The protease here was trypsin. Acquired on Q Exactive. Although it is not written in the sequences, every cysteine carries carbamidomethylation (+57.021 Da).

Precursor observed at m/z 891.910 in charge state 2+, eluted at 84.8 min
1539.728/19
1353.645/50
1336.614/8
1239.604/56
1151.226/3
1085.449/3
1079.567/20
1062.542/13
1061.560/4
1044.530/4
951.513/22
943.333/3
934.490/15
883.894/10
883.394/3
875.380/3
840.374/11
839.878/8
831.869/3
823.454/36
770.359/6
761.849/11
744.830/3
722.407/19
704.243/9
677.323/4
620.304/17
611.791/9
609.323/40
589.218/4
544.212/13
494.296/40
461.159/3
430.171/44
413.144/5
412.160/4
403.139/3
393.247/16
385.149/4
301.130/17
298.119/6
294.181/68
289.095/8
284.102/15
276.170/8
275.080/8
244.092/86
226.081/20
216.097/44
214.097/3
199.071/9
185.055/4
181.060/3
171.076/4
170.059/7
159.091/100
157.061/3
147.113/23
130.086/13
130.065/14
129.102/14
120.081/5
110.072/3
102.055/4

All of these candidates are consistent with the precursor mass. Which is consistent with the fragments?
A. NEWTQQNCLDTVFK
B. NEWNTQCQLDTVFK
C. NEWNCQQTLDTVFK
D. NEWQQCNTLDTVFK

NEWNCQQTLDTVFK (C). In terms of matched b and y ions, the counts are 12 for A, 15 for B, 19 for C and 13 for D.

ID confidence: 99%
Ions assigned:
  102.055 Imm-E
  120.081 Imm-F
  129.102 y1-18
  130.086 y1-17
  147.113 y1
  159.091 Imm-W
  216.097 a2
  226.081 b2-18
  244.092 b2
  275.080 NC internal
  276.170 y2-18
  289.095 CQ internal
  294.181 y2
  301.130 WN internal
  393.247 y3
  403.139 NCQ internal
  412.160 b3-18
  413.144 b3-17
  430.171 b3
  461.159 WNC internal
  494.296 y4
  544.212 b4
  589.218 WNCQ internal
  609.323 y5
  611.791 y10-17^2+
  620.304 y10^2+
  677.323 y11^2+
  704.243 b5
  722.407 y6
  761.849 y12-17^2+
  770.359 y12^2+
  823.454 y7
  883.394 p-17^2+
  934.490 y8-17
  943.333 b7-17
  951.513 y8
  1061.560 y9-18
  1062.542 y9-17
  1079.567 y9
  1239.604 y10
  1336.614 y11-17
  1353.645 y11
  1539.728 y12